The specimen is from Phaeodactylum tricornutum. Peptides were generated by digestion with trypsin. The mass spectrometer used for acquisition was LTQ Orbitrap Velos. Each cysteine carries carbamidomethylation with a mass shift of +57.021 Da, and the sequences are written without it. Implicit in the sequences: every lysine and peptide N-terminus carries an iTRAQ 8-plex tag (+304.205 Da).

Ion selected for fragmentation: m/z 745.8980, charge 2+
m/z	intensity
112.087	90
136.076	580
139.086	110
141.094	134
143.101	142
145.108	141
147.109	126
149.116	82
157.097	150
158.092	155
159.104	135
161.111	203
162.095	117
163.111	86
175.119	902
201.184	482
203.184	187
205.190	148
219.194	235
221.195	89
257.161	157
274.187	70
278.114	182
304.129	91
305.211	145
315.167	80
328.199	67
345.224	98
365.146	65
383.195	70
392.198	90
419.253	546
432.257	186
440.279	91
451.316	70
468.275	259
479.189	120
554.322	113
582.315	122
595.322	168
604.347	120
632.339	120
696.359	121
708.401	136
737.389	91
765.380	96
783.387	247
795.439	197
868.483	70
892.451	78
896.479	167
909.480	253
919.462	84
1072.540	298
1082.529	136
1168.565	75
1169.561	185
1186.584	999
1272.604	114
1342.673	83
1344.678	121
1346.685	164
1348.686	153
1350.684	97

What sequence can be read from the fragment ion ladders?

At charge 2+, a precursor m/z of 745.8980 gives a neutral mass of 1489.781 Da.

We read the y series from the C-terminus, starting from water plus a proton (19.018):
y1 175.119: +156.101 = R
y2 274.187: +99.068 = V
y3 345.224: +71.037 = A
y4 432.257: +87.033 = S
y5 595.322: +163.065 = Y
y6 708.401: +113.079 = L/I
y7 795.439: +87.038 = S
y8 909.480: +114.041 = N
y9 1072.540: +163.060 = Y
From the final y ion to the whole peptide (MH+): 418.25 = N with the terminal +304.21

With a proton (1.007) as the starting point, the b ladder from the N-terminus reads:
b1 419.253: +418.246 = N with the terminal +304.21
b2 582.315: +163.062 = Y
b3 696.359: +114.044 = N
b4 783.387: +87.028 = S
b5 896.479: +113.092 = L/I

Peptide match NYNSLYSAVR; calc. mass 1489.783 Da. Telling L from I takes more than these masses.

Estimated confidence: almost certain
Fragment annotation: 112.087 (immonium R-17), 136.076 (immonium Y), 158.092 (y1-17), 175.119 (y1), 257.161 (y2-17), 274.187 (y2), 278.114 (YN internal), 305.211 (intact tag), 315.167 (NSL internal), 328.199 (y3-17), 345.224 (y3), 365.146 (YNS internal), 419.253 (b1), 432.257 (y4), 554.322 (a2), 582.315 (b2), 595.322 (y5), 696.359 (b3), 708.401 (y6), 737.389 (p-17^2), 765.380 (b4-18), 783.387 (b4), 795.439 (y7), 868.483 (a5), 892.451 (y8-17), 896.479 (b5), 909.480 (y8), 1072.540 (y9)